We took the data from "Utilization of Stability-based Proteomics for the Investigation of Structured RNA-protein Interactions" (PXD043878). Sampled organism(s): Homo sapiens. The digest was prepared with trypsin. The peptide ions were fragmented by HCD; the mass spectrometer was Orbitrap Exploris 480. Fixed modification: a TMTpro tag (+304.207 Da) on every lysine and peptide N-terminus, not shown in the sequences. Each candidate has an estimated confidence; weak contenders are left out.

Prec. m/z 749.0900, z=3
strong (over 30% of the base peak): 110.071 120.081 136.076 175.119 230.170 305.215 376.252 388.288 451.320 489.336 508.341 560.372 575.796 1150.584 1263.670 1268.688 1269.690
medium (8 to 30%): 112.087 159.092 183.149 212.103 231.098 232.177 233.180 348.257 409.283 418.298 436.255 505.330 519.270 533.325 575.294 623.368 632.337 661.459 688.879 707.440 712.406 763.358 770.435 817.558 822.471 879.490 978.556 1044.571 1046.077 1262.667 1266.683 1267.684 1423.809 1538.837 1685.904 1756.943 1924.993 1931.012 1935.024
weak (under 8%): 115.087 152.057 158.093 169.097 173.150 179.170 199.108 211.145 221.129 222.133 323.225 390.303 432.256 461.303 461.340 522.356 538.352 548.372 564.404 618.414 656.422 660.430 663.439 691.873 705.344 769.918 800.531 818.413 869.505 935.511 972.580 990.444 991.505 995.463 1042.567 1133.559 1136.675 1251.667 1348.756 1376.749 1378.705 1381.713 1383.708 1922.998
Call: ALAFN(deam)GVMFGDRPLK, probability 0.99
Monoisotopic mass: 2244.2586 Da
Mass error: -4.6 ppm
Share of listed intensity explained: 37%
Bonds covered: 12 of 14
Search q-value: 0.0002
Protein match: Splicing regulatory glutamine/lysine-rich protein 1 (SREK1, Q8WXA9)
Taxon: Homo sapiens
Neutral mass: 2244.248 Da
Order not fixed by the main ion series: F9-D11
Peak assignments: imm F 120.08, cleaved tag 305.22, y1 451.32, b1 376.25, b2 489.34, b3 560.37, y10++ 712.41, y3 661.46, y10 1423.81, b5 822.47, y11 1538.84, y4++ 409.28, y4 817.56, a1 348.26, y12 1685.90, b6 879.49, y13 1756.94, b7 978.56, b4 707.44, imm R-NH3 112.09, y11++ 769.92, y4-NH3 800.53, a2 461.34, y14++ 935.51, y7 1136.68, y2 564.40, y6-NH3 972.58